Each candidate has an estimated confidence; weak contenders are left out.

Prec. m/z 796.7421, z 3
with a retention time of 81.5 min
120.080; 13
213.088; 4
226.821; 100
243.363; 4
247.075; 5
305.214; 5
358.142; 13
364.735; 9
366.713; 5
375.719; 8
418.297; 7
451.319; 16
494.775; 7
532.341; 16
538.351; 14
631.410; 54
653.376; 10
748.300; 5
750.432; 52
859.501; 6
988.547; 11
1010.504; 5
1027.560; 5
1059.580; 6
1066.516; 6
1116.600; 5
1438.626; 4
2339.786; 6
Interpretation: [TMTpro]-INVPMEAGFDMEPDSK[TMTpro]
ID confidence: 0.99
PTMs: a TMTpro tag on the N-terminus and a TMTpro tag on K16 | Elemental formula: C92[13C]14H168N20[15N]4O33S2 | Precursor mass error: +1.9 ppm | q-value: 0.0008 | Taxon: Bdellovibrio bacteriovorus | Observed mass: 2387.204 Da | Order not fixed by the main ion series: P4-M5, F9-D10, M11-E12
Assignments: y1 (451.319); y2 (538.351); y3 (653.376); y4 (750.432); y4²⁺ (375.719); y6 (1010.504); b1 (418.297); b2 (532.341); b3 (631.410); b5 (859.501); b6 (988.547); b7 (1059.580); b8 (1116.600); y4-H2O²⁺ (366.713); PD internal (213.088); DM internal (247.075); PME internal (358.142); immonium F (120.080); intact tag (305.214)

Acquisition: The protease here was trypsin. The mass spectrometer was Orbitrap Fusion Lumos.